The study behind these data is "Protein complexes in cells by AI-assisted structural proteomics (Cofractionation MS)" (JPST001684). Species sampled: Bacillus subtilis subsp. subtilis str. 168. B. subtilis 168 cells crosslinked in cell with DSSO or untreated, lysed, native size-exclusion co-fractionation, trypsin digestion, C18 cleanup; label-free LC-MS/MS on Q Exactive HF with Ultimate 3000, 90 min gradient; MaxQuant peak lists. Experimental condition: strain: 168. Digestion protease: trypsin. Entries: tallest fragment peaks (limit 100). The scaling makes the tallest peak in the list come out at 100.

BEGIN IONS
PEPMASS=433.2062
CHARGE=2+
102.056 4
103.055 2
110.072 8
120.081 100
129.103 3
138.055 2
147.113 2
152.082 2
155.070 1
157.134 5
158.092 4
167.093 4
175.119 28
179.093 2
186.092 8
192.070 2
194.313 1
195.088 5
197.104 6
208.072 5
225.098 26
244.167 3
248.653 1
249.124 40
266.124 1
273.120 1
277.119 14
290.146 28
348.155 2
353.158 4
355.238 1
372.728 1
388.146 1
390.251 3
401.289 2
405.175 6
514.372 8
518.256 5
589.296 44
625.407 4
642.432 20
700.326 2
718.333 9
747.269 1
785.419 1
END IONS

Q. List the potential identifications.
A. FEALDDR
Certainty: 99%

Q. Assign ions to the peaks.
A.
y_1+ 175.119
y_2+ 290.146
y_3+ 405.175
y_4+ 518.256
y_5+ 589.296
y_6+ 718.333
b_2+ 277.119
b_3+ 348.155
y_1-NH3+ 158.092
y_2-NH3+ 273.120
y_3-NH3+ 388.146
y_6-H2O+ 700.326
a_2+ 249.124
imm(E) 102.056
imm(F) 120.081

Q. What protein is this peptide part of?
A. Serine--tRNA ligase (serS, P37464), residues 31 to 37.